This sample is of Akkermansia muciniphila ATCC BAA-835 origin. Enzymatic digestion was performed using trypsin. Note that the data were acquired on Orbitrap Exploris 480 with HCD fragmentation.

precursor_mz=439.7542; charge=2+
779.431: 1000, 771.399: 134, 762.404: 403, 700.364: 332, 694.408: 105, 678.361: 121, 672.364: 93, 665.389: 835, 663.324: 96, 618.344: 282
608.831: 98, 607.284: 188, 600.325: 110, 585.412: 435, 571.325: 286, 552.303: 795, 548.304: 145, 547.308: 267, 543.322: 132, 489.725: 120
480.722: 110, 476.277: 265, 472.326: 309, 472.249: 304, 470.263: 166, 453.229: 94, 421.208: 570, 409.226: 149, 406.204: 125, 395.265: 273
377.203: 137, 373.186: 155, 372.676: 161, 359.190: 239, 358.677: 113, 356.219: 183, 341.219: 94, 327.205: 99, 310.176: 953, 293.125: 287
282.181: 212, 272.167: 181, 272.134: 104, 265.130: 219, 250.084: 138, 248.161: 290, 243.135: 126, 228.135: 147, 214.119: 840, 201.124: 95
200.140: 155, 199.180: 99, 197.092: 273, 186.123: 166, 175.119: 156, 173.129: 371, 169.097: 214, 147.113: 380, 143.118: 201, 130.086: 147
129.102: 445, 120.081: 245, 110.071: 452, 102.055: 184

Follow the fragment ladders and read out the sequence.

Neutral mass 877.494 Da (precursor m/z 439.7542, 2+).

y series, reading in from the C-terminus, initial value water plus a proton (19.018):
y1 147.113: +128.095 = K
y2 310.176: +163.063 = Y
y4 552.303: +242.127 = a gap that may be E + L/I, or K + N (this step gives no order)
y5 665.389: +113.086 = L/I
y6 779.431: +114.042 = N
Whole peptide (MH+) minus the last y ion: 99.07 = V

The b series goes from the N-terminus, and its starting value is a proton (1.007):
b2 214.119: +213.112 = a gap that may be G + R, or N + V (this step gives no order)
b3 327.205: +113.086 = L/I

Sequence with mass gaps: VNL{242.127}YK. I and L are not distinguished.

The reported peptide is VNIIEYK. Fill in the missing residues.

- IE: calculated 242.127, observed 242.127
The whole peptide comes to 877.491 Da, against 877.494 measured.

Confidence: 99%
Peaks accounted for: 147.113 [y1] | 310.176 [y2] | 552.303 [y4] | 665.389 [y5] | 779.431 [y6] | 214.119 [b2] | 327.205 [b3] | 129.102 [y1-H2O] | 130.086 [y1-NH3] | 421.208 [y3-H2O] | 762.404 [y6-NH3] | 197.092 [b2-NH3] | 186.123 [a2] | 341.219 [internal NII] | 356.219 [internal IIE] | 470.263 [internal NIIE] | 102.055 [immonium E]
Probably co-isolated: SIRDVEAAVETK, 3+, precursor 439.91. Ions: 201.124 [b2] | 248.161 [y2] | 377.203 [y3] | 472.249 [b4] | 547.308 [y5] | 571.325 [b5] | 618.344 [y6] | 700.364 [b6] | 771.399 [b7]